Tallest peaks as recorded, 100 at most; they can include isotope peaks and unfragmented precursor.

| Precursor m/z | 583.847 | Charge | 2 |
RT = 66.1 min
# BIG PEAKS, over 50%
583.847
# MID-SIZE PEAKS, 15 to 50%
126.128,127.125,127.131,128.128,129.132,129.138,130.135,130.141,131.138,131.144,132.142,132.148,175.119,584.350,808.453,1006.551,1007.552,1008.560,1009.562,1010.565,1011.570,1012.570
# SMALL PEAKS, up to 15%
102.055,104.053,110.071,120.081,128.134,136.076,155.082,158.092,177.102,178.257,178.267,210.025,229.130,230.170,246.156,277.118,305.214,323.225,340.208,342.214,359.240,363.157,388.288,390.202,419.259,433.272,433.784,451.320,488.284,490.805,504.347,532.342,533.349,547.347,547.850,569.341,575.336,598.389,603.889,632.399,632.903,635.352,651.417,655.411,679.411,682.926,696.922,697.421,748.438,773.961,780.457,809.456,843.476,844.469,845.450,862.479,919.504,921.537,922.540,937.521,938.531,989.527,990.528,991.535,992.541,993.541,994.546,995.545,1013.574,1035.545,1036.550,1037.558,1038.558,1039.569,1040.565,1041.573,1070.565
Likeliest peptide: [TMTpro]-NLFELAR [99%]
PTMs: a TMTpro tag on the N-terminus; Elemental formula: C47[13C]7H88N12[15N]2O14; Bond coverage: 6 of 6; Species: Mus musculus; Residues the ladder does not order: none
Fragment assignments: 102.055 -> immonium E | 120.081 -> immonium F | 126.128 -> reporter | 127.125 -> reporter | 127.131 -> reporter | 128.128 -> reporter | 128.134 -> reporter | 129.132 -> reporter | 129.138 -> reporter | 130.135 -> reporter | 130.141 -> reporter | 131.138 -> reporter | 131.144 -> reporter | 132.142 -> reporter | 132.148 -> reporter | 158.092 -> y1-17 | 175.119 -> y1 | 229.130 -> y2-17 | 246.156 -> y2 | 305.214 -> tag ion | 342.214 -> y3-17 | 359.240 -> y3 | 390.202 -> internal LFE | 419.259 -> b1 | 488.284 -> y4 | 504.347 -> a2 | 532.342 -> b2 | 533.349 -> b2+i | 575.336 -> parent-17(2+) | 583.847 -> parent(2+) | 584.350 -> parent(2+)+i | 635.352 -> y5 | 651.417 -> a3 | 679.411 -> b3 | 748.438 -> y6 | 780.457 -> a4 | 808.453 -> b4 | 809.456 -> b4+i | 921.537 -> b5 | 922.540 -> b5+i

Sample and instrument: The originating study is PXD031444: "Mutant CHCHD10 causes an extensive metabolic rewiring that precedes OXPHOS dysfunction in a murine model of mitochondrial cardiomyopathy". Sample origin: Mus musculus. Experimental condition: material: heart. Digestion was done with trypsin. Mass spectrometer Orbitrap Fusion Lumos, fragmentation HCD.